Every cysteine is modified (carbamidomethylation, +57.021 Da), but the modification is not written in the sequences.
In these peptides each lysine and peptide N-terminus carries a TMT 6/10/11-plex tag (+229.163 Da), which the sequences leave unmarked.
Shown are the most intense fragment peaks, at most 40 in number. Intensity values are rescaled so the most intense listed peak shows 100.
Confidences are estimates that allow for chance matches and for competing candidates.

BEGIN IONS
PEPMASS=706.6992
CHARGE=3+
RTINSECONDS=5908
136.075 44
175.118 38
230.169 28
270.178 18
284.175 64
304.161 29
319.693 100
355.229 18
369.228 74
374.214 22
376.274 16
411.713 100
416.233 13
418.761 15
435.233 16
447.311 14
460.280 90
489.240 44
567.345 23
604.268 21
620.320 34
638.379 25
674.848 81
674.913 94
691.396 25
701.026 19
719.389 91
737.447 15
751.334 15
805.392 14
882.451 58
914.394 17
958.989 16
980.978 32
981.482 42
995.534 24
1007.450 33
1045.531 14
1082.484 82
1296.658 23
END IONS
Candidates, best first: {"GEFGVYLVSDGSSRPYR": "very high"}
Mods: only the fixed ones
Share of listed intensity explained: 36%
Bond coverage: 8 of 16
Protein: NADH dehydrogenase [ubiquinone] iron-sulfur protein 2, mitochondrial (NDUFS2, A0ABI7XYQ6)
Location: 472-488
Species: Felis catus
Residues whose order the peaks leave open: G1-E2, F3-G4, V8-D10, G11-R14, P15-Y16
Fragment assignments:
136.075  immonium Y
175.118  y1
230.169  cleaved tag
411.713  y7++
416.233  b2
435.233  y3
620.320  b4
691.396  a5
701.026  precursor-NH3+++
719.389  b5
805.392  y7-NH3
882.451  b6
995.534  b7
1007.450  y9-NH3
1296.658  b10

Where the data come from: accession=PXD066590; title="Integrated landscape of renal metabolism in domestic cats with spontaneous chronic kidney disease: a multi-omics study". Biological source: Felis catus. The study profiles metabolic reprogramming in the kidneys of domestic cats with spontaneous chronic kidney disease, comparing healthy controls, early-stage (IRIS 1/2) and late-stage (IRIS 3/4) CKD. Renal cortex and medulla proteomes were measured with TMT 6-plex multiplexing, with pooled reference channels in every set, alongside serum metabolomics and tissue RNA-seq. Sample details: material: kidney cortex. Cleaved with trypsin. Tandem mass spectra were obtained on Orbitrap Fusion Lumos.